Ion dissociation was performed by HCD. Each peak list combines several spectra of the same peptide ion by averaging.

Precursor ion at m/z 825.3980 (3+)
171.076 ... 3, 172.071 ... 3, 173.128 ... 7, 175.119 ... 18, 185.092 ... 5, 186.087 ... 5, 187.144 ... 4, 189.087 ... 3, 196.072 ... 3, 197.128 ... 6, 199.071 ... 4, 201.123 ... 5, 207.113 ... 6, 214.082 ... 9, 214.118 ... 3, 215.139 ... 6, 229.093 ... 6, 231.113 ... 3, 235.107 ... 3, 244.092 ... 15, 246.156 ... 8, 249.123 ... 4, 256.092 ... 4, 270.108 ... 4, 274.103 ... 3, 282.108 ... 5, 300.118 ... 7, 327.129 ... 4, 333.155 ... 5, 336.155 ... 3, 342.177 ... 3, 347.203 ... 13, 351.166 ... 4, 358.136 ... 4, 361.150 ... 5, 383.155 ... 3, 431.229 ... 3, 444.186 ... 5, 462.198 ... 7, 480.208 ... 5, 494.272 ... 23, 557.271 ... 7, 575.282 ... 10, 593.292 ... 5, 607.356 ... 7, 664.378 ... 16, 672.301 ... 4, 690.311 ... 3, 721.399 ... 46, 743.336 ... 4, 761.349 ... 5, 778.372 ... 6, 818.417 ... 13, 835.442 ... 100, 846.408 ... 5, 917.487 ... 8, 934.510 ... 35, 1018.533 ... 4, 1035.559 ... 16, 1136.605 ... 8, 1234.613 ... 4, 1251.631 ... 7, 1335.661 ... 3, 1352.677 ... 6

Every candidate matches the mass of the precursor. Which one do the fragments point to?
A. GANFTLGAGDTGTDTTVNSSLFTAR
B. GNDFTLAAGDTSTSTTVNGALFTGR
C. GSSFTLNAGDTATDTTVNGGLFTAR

Answer: C
Count the b and y ions that match: 5 for A, 8 for B and 16 for C.

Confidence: very high
Peak identities: 175.119 [y1], 246.156 [y2], 347.203 [y3], 494.272 [y4], 607.356 [y5], 664.378 [y6], 721.399 [y7], 835.442 [y8], 934.510 [y9], 1035.559 [y10], 1136.605 [y11], 1251.631 [y12], 1352.677 [y13], 480.208 [b5], 593.292 [b6], 778.372 [b8], 818.417 [y8-17], 917.487 [y9-17], 1018.533 [y10-17], 1234.613 [y12-17], 1335.661 [y13-17], 214.082 [b3-18], 361.150 [b4-18], 462.198 [b5-18], 575.282 [b6-18], 690.311 [b7-17], 761.349 [b8-17], 172.071 [NG internal], 173.128 [TV-28 internal], 186.087 [NA internal], 187.144 [TL-28 internal], 197.128 [TL-18 internal], 201.123 [TV internal], 207.113 [SF-28 internal], 214.118 [VN internal], 215.139 [TL internal], 229.093 [NGG internal], 231.113 [FT-18 internal], 235.107 [SF internal], 244.092 [AGD internal], 249.123 [FT internal], 256.092 [GDT-18 internal], 274.103 [GDT internal], 336.155 [SFT internal], 342.177 [NGGL internal], 358.136 [NAGD internal]